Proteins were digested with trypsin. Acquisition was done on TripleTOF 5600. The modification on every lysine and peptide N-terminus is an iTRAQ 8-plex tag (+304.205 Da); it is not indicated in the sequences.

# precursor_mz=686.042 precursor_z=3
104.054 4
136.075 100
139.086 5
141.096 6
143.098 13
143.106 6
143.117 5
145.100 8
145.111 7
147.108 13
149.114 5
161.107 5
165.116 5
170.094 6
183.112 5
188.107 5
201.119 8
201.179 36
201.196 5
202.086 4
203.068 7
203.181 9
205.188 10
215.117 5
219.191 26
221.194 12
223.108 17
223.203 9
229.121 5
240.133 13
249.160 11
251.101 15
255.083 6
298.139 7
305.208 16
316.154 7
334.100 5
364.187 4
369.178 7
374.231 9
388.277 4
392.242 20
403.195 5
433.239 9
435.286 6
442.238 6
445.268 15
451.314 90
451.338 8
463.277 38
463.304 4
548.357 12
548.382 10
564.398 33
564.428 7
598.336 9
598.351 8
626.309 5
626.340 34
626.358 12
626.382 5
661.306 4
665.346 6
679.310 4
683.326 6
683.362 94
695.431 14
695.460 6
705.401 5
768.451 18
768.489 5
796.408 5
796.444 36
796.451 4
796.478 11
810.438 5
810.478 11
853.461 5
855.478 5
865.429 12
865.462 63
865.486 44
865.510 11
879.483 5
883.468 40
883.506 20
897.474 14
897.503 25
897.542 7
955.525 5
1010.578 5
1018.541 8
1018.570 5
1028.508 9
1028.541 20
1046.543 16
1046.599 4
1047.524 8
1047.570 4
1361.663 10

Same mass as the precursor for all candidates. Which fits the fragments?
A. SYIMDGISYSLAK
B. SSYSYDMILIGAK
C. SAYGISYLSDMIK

The answer is SAYGISYLSDMIK, option C. Count of matched b and y ions: 2 for A, 2 for B and 14 for C.

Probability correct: 99%
Fragment ions:
immonium Y	136.075
b4	683.362
y1	451.314
b6-H2O	865.462
b6	883.468
b2	463.277
b3	626.340
y2	564.398
y5	897.503
b7-H2O	1028.541
b1	392.242
a5	768.451
int SY-CO	223.108
intact tag	305.208
b7	1046.543
b2-H2O	445.268
int SY	251.101
y3	695.431
y4	810.478
b10	1361.663
a3	598.351
a7	1018.541
a2	435.286
b4-H2O	665.346
a6	855.478
y6	1010.578
y5-H2O	879.483
immonium M	104.054
b5	796.451